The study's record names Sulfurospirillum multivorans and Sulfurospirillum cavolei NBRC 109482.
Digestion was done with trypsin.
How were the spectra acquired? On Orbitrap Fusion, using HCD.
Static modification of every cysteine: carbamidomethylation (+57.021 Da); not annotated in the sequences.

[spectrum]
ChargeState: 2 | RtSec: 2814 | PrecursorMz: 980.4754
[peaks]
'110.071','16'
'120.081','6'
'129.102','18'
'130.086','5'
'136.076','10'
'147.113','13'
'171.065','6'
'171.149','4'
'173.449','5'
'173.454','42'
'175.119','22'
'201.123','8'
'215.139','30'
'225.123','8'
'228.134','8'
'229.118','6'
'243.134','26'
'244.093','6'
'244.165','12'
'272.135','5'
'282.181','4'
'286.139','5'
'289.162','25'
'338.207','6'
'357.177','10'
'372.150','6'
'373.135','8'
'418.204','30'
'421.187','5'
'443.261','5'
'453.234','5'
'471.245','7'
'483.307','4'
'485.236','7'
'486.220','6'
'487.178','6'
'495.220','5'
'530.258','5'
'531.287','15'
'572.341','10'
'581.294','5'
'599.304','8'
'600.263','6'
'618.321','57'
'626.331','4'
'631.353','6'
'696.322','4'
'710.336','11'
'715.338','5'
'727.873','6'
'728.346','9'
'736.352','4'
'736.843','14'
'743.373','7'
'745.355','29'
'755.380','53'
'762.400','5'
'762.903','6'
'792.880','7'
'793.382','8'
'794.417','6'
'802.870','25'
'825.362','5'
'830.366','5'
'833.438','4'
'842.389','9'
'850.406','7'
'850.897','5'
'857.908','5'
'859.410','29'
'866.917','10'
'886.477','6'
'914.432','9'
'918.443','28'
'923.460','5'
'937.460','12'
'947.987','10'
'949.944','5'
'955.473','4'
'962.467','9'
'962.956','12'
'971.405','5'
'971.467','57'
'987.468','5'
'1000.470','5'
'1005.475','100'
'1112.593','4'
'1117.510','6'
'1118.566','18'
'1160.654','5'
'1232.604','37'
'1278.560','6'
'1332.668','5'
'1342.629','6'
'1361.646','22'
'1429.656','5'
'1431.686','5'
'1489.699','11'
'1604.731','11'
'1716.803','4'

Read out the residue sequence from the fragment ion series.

The neutral mass of the precursor (m/z 980.4754, 2+) is 1958.936 Da.

For the y series, read from the C-terminus and start from water plus a proton (19.018):
y1 175.119: +156.101 = R
y2 289.162: +114.043 = N
y3 418.204: +129.042 = E
y4 531.287: +113.083 = L/I
y5 618.321: +87.034 = S
y6 755.380: +137.059 = H
y7 918.443: +163.063 = Y
y8 1005.475: +87.032 = S
y9 1118.566: +113.091 = L/I
y10 1232.604: +114.038 = N
y11 1361.646: +129.042 = E
y12 1489.699: +128.053 = Q
y13 1604.731: +115.032 = D
End of the y ladder to MH+: 355.21 = residues left unassigned

b fragments, read from the N-terminus, starting with one proton (1.007):
b2 243.134: +242.127 = a gap that could be E + L/I, or K + N
b4 471.245: +228.111 = a gap that could be D + L/I, or E + V, or M + P
b5 599.304: +128.059 = Q
b6 728.346: +129.042 = E
b7 842.389: +114.043 = N
b8 955.473: +113.084 = L/I
b? 1342.629: +387.156 = residues left unassigned
b? 1429.656: +87.027 = S

From b 243.134, y 1604.731 and the neutral mass: 113.09 = L/I

So far the sequence reads (242.127 Da)LDQENLSYHSLENR, with masses in place of the unread parts. Any L could be I.

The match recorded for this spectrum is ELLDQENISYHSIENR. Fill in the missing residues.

242.127 Da is EL, whose residues add up to 242.127.
Peptide mass: 1958.933 Da (calculated).

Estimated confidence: firm, 99%
Labelled peaks: y8 = 1005.475, precursor-H2O++ = 971.467, y5 = 618.321, y6 = 755.380, y10 = 1232.604, y3 = 418.204, a2 = 215.139, y14++ = 859.410, y12++ = 745.355, y7 = 918.443, b2 = 243.134, y13++ = 802.870, y2 = 289.162, y1 = 175.119, y11 = 1361.646, y9 = 1118.566, imm H = 110.071, y4 = 531.287, y12-NH3++ = 736.843, b8-H2O = 937.460, y13 = 1604.731, y12 = 1489.699, b6-H2O = 710.336, imm Y = 136.076, int LDQ = 357.177, b7 = 842.389, b6 = 728.346, int DQE = 373.135, int IS = 201.123, b5 = 599.304, int NI = 228.134, b2-H2O = 225.123, y14-H2O++ = 850.406, int QENI = 485.236, b4 = 471.245, int LDQE = 486.220, b3-H2O = 338.207, int DQEN = 487.178, b11 = 1342.629, int QEN = 372.150, int LD = 229.118, int DQ = 244.093, b4-H2O = 453.234, b5-H2O = 581.294, b12 = 1429.656, b12++ = 715.338, b7-NH3 = 825.362, y2-NH3 = 272.135, y14-NH3++ = 850.897, y8-H2O = 987.468, y12-H2O++ = 736.352, b8 = 955.473